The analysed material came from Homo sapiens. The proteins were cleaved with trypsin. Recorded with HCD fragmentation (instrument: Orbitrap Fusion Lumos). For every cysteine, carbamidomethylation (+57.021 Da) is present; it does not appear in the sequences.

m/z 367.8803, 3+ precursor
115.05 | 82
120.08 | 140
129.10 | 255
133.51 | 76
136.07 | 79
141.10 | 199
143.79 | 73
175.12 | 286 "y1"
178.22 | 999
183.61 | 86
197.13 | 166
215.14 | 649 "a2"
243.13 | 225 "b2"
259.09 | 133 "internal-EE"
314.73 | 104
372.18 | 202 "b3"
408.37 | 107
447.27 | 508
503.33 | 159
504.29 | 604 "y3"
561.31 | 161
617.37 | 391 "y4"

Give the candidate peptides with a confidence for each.
LEELLSK[GG]R
Est. probability: 99%
Alternatives: none

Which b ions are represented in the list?
b2 and b3.

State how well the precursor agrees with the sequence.
The error is +0.1 ppm, given a calculated m/z of 367.8803.